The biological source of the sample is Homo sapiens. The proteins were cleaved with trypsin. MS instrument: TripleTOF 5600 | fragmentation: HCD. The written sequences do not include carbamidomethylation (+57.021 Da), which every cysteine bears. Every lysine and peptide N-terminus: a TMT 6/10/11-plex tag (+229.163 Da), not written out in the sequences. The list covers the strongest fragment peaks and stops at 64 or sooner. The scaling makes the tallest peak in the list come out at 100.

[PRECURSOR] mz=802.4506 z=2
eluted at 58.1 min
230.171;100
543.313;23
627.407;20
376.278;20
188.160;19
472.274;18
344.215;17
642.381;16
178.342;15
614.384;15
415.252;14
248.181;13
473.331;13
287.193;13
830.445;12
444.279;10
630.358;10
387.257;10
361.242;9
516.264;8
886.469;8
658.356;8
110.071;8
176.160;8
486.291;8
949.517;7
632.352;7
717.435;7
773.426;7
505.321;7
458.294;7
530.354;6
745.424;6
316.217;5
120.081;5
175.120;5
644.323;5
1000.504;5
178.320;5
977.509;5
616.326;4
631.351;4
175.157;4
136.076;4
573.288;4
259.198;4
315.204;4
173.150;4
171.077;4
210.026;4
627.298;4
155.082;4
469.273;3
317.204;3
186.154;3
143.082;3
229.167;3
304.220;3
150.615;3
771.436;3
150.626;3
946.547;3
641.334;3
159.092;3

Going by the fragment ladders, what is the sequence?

Precursor at m/z 802.4506 and 2+, hence neutral mass 1602.887 Da.

With water plus a proton (19.018) as the starting point, the y ladder from the C-terminus reads:
y1 376.278: +357.260 = K(+229.16)
y2 473.331: +97.053 = P
y3 530.354: +57.023 = G
y4 627.407: +97.053 = P
Step from the last y ion to MH+: 976.49 = an unassigned stretch

Series: b; read from: N-terminus; start: a proton (1.007):
b1 287.193: +286.186 = G with the terminal +229.16
b2 415.252: +128.059 = Q
b3 486.291: +71.039 = A
b4 543.313: +57.022 = G
b5 642.381: +99.068 = V
b6 773.426: +131.045 = M
b7 830.445: +57.019 = G
b8 977.509: +147.064 = F

The matched peptide reads GQAGVMGFPGPK and has a calculated mass of 1602.896 Da.

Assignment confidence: 90%
Peak identities:
230.171  tag ion
543.313  b4
627.407  y4
376.278  y1
642.381  b5
614.384  a5
415.252  b2
473.331  y2
287.193  b1
830.445  b7
387.257  a2
486.291  b3
949.517  a8
773.426  b6
458.294  a3
530.354  y3
745.424  a6
120.081  imm F
977.509  b8
259.198  a1